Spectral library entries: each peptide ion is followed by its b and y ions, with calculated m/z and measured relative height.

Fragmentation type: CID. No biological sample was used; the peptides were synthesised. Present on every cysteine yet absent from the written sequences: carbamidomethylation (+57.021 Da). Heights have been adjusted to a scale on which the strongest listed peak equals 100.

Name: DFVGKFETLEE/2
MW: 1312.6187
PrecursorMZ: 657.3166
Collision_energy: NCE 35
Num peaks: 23
263.103 34 b2
277.103 24 y2
362.171 26 b3
390.187 10 y3
419.193 9 b4
448.224 2 y7^2+
462.727 2 b8^2+
491.235 36 y4
519.269 15 b9^2+
526.269 54 y9^2+
547.287 18 b5
583.790 75 b10^2+
599.803 21 y10^2+
620.277 20 y5
694.356 9 b6
767.346 18 y6
823.398 53 b7
895.441 22 y7
924.446 31 b8
952.462 97 y8
1037.530 100 b9
1051.531 39 y9
1166.573 61 b10

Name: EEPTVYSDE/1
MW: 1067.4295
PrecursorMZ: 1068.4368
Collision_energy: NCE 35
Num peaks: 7
513.183 12 y4
556.261 13 b5
612.251 7 y5
719.325 30 b6
806.357 14 b7
810.352 100 y7
921.384 23 b8

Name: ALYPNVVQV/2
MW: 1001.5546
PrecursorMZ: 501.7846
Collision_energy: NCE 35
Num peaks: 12
185.128 2 b2
246.145 13 y2
345.213 45 y3
348.192 15 b3
444.282 100 y4
445.245 34 b4
559.287 4 b5
655.377 26 y6
658.356 64 b6
757.424 27 b7
818.441 5 y7
885.483 31 b8

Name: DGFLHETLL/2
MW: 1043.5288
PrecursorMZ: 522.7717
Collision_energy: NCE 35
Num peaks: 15
245.186 11 y2
320.124 5 b3
400.682 2 b7^2+
433.208 2 b4
436.747 4 y7^2+
457.224 37 b8^2+
465.258 2 y8^2+
475.276 2 y4
570.267 3 b5
612.335 5 y5
699.310 2 b6
725.419 9 y6
800.357 27 b7
872.488 1 y7
913.441 100 b8

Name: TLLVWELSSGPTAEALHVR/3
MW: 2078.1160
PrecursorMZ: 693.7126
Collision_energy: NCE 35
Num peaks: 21
215.139 5 b2
328.223 10 b3
411.246 1 y3
427.292 8 b4
497.277 3 y9^2+
525.788 27 y10^2+
569.304 15 y11^2+
595.367 4 y5
613.371 25 b5
669.362 21 y13^2+
724.410 5 y6
733.884 26 y14^2+
742.413 3 b6
795.447 1 y7
826.923 100 y15^2+
855.497 5 b7
876.457 43 y16^2+
903.475 3 b17^2+
932.999 61 y17^2+
942.529 3 b8
1029.562 3 b9